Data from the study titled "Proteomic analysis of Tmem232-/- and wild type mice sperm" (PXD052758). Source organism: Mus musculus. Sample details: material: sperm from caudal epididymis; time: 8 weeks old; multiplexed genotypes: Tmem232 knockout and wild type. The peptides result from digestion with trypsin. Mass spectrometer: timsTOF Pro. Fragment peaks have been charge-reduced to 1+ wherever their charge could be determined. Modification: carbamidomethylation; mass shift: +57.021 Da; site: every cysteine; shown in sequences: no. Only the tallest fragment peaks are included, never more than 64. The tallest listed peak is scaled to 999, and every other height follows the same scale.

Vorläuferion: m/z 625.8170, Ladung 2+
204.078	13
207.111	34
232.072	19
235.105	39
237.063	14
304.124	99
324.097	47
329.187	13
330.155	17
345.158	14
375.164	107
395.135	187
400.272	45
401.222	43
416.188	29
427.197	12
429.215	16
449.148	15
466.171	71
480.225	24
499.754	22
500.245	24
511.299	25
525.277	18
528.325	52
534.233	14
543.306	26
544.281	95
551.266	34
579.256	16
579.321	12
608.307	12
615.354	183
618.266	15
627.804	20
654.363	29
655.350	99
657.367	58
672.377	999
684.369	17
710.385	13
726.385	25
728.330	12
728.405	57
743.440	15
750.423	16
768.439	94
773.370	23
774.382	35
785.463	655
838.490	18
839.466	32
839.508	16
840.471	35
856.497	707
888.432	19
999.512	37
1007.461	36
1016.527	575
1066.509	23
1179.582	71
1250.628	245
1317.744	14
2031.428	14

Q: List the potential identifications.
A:
#1 AYCALGSQRPK (0.99)

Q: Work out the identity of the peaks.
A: y6 672.38 | y8 856.50 | y7 785.46 | y9 1016.53 | prec 1250.63 | b3 395.14 | y5 615.35 | y6-NH3 655.35 | y7-NH3 768.44 | y10 1179.58 | b4 466.17 | y4 528.33 | int YC 324.10 | y3 400.27 | b2 235.11 | y9-NH3 999.51 | b9 1007.46 | a2 207.11 | a5 551.27 | y8-NH3 839.47 | y6-H2O 654.36 | y4-NH3 511.30 | y9-NH3++ 500.25 | y9-H2O++ 499.75 | int CA 232.07 | y8-H2O 838.49 | int GSQR 429.22 | b5 579.26 | b6-H2O 618.27 | int CAL 345.16 | int CA-CO 204.08

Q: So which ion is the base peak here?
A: m/z 672.377 represents y6, namely the last 6 residues (GSQRPK), charge 1+.

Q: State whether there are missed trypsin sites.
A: No missed cleavages.

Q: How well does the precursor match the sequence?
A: The calculated m/z is 625.8191, so the error is -3.4 ppm.

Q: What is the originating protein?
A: Aldo-keto reductase family 1, member C19 (Akr1c19, G3X9Y6), residues 215 to 225.